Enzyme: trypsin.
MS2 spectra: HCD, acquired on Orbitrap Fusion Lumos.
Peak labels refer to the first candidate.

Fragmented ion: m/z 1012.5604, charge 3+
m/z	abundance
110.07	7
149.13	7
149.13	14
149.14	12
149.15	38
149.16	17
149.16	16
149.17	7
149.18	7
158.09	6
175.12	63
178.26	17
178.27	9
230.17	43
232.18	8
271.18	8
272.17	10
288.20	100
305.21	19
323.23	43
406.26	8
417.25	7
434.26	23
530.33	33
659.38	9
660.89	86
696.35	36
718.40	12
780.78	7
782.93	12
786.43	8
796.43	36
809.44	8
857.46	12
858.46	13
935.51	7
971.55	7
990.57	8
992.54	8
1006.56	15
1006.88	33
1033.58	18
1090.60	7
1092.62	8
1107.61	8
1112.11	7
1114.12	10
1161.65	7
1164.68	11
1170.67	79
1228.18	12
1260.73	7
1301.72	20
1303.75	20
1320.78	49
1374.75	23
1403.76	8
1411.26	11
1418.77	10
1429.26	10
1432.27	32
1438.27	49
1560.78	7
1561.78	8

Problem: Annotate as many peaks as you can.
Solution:
110.07  imm(H)
158.09  y1-NH3
175.12  y1
271.18  y2-NH3
288.20  y2
305.21  tag ion
406.26  a1
417.25  y3
434.26  b1
530.33  y4
659.38  y5
660.89  y11++
696.35  b3
718.40  y12++
780.78  y17+++
782.93  y13++
796.43  y6
809.44  b4
858.46  b9++
935.51  y7-NH3
1006.56  parent-H2O+++
1006.88  parent-NH3+++
1112.11  b14-NH3++
1114.12  y16++
1161.65  y17-H2O++
1170.67  y17++
1228.18  y18++
1301.72  y19++
1303.75  y11-NH3
1320.78  y11
1374.75  b18++
1418.77  y12-NH3

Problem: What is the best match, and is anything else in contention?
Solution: {"(+304.21)-EFDLTK(+304.21)EEDLAALRHEIELR": "99%"}